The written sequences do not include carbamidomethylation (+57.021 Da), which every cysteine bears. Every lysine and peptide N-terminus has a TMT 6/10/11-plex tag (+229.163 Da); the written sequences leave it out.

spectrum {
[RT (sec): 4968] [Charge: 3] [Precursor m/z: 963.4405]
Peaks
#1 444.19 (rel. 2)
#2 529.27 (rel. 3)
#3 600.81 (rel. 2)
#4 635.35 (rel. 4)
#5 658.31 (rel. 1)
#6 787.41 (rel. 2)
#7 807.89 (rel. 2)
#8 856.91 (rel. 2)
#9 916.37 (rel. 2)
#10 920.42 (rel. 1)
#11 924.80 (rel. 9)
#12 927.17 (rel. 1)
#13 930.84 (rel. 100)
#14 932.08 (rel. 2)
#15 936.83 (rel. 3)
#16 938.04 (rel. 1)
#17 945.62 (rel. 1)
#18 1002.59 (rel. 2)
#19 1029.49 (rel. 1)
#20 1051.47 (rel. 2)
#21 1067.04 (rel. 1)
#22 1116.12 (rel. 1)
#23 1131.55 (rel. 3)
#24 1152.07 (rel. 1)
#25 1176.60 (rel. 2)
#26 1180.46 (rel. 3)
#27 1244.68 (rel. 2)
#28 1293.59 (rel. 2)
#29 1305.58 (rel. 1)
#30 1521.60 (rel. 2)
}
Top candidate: LESTARPSES[+79.9663]SEEFLEEEPEQR
Estimated probability: 0.75
Next best: LESTARPS[+79.9663]ESSEEFLEEEPEQR (prob. 0.15)
The site of the modification is ambiguous.
From protein: Soluble lamin-associated protein of 75 kDa (FAM169A, Q9Y6X4)
Residues: 369-390
Peak identities for the first candidate: 529.27: y4; 635.35: b10-H3PO4²⁺; 658.31: y5; 916.37: y7; 930.84: parent-H3PO4³⁺; 1029.49: y8; 1131.55: b18-H3PO4²⁺; 1176.60: y9; 1244.68: b20-H3PO4²⁺; 1305.58: y10; 1521.60: y12

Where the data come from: The analysed material came from Homo sapiens. Conditions of this sample: run type: fraction series; strain: Jurkat; material: cells; health: T-cell acute lymphoblastic leukemia cell line; time: 4 hours; tmt channels: vehicle (DMSO) x3, ALV1 1 µM, ALV2 1 µM; fraction: 1. The peptides result from digestion with trypsin. Acquisition: CID on Orbitrap Fusion Lumos. Expect fragment mass errors of up to 0.5 m/z.